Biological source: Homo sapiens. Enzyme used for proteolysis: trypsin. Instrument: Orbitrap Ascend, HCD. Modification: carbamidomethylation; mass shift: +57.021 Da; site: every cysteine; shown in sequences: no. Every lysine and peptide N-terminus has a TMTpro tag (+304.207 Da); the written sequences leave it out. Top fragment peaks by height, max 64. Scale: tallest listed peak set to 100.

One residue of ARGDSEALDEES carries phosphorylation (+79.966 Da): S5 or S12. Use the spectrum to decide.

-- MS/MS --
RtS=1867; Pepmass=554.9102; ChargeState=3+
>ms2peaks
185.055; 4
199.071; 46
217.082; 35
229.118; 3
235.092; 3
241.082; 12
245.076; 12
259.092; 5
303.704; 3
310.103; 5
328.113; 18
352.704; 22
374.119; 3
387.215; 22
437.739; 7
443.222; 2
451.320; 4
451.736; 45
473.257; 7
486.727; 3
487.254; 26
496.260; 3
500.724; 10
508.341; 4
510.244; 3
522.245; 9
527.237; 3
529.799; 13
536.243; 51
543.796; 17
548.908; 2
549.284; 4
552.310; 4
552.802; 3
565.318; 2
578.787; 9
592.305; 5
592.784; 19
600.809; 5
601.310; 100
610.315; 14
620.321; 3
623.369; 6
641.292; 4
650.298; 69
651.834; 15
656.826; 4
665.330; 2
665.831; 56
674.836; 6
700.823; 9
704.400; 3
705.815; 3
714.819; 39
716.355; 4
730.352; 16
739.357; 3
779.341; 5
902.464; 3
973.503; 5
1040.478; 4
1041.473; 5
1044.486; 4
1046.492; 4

S5 is the modified position, so the peptide reads ARGDS(ph)EALDEES. Ion evidence (b7++ at 536.243, b9++ at 650.298 and b10++ at 714.819) fits S5, not S12.

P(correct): 99%
Marked peaks: {"y2-H2O": 217.082, "internal LD": 229.118, "y2": 235.092, "internal EE-H2O": 241.082, "internal DE": 245.076, "internal EE": 259.092, "b4++": 352.704, "internal DEE": 374.119, "b5-H3PO4++": 387.215, "b6-H3PO4++": 451.736, "b7-H3PO4++": 487.254, "b6++": 500.724, "b7-H2O++": 527.237, "b7++": 536.243, "b8-H3PO4++": 543.796, "p-H2O+++": 548.908, "b8++": 592.784, "b9-H3PO4++": 601.310, "b9-H2O++": 641.292, "b9++": 650.298, "b10-H3PO4++": 665.831, "b4": 704.400, "b10-H2O++": 705.815, "b10++": 714.819, "b11-H3PO4++": 730.352, "b11++": 779.341, "b6-H3PO4": 902.464, "b7-H3PO4": 973.503}